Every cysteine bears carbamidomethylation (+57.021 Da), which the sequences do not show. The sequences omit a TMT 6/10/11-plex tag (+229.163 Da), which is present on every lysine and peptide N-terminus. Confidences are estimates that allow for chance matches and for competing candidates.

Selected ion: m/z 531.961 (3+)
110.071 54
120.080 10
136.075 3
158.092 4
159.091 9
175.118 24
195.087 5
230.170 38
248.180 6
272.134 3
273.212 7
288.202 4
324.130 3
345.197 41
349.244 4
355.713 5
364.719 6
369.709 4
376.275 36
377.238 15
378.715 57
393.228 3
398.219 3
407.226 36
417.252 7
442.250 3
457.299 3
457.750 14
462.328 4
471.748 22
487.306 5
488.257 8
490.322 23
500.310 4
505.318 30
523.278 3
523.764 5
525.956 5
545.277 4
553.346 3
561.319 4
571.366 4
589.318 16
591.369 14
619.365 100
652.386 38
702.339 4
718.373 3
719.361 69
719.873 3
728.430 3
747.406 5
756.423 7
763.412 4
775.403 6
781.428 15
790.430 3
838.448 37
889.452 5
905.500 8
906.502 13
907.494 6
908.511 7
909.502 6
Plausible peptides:
* FIEHGEFEK, 99%
Elemental formula: C69[13C]8H114N14[15N]2O20; Theoretical neutral mass: 1592.8604 Da; Matched intensity: 65%; Cleavages seen: 8 of 8; Residues the ladder does not order: none
Matched peaks: 619.37 (b3); 378.72 (b4^2+); 110.07 (immonium H); 652.39 (y3); 230.17 (cleaved tag); 838.45 (y5); 407.23 (b5^2+); 376.28 (y1); 505.32 (y2); 490.32 (b2); 471.75 (b6^2+); 377.24 (b1); 781.43 (y4); 591.37 (a3); 120.08 (immonium F); 488.26 (y6^2+); 756.42 (b4); 525.96 (p-H2O^3+); 195.09 (int. HG); 487.31 (y2-H2O); 349.24 (a1); 462.33 (a2); 545.28 (b7^2+); 763.41 (y4-H2O); 369.71 (b4-H2O^2+); 728.43 (a4); 324.13 (int. EHG); 398.22 (b5-H2O^2+)

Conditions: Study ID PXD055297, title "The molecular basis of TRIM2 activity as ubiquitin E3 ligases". The study's record names Homo sapiens and Mus musculus. The sample: method: TMT isobaric labelling, high pH reversed-phase fractionation, nanoLC-MS/MS DDA; fraction: fraction 11. The enzyme used for digestion was trypsin. The fragmentation method was HCD.